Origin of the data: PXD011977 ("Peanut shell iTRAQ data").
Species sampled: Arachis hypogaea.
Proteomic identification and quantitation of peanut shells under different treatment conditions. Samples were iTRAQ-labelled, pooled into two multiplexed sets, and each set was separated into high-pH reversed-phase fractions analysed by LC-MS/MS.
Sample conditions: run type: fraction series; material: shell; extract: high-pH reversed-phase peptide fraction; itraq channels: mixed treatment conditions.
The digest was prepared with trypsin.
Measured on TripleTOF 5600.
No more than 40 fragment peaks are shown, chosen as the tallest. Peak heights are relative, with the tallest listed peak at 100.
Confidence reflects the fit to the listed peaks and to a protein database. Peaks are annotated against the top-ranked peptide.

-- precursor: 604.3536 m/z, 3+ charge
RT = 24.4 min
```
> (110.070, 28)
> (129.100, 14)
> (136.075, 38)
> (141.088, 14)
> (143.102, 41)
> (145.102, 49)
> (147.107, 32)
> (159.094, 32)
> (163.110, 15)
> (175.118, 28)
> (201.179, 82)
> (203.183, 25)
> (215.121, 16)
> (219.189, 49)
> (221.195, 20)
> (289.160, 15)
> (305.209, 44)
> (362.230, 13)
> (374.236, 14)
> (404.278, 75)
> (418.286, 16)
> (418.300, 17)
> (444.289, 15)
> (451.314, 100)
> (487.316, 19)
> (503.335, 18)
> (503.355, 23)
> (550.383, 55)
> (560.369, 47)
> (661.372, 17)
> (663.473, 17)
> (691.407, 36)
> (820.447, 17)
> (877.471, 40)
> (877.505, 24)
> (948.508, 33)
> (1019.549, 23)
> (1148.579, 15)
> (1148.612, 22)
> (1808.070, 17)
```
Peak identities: 451.314 y(1) +K[iTRAQ8plex]; 550.383 y(2) +V; 663.473 y(3) +I; 404.278 b(1) +[iTRAQ8plex]-V; 503.355 b(2) +V; 560.369 b(3) +G; 691.407 b(4) +M; 820.447 b(5) +E; 877.471 b(6) +G; 948.508 b(7) +A; 1019.549 b(8) +A; 1148.579 b(9) +E; 305.209 whole tag
Peptide: [iTRAQ8plex]-VVGMEGAAEIVK[iTRAQ8plex] [0.99]
Modified residues: an iTRAQ 8-plex tag on the N-terminus and an iTRAQ 8-plex tag on K12; Calculated mass: 1810.0484 Da; Intensity explained: 43%; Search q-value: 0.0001; From protein: Insulin-degrading enzyme-like 1, peroxisomal (Ahy_B06g080261, A0A444YHM6); Residues: 2-13; Observed mass: 1810.039 Da; Order not shown by the fragments: none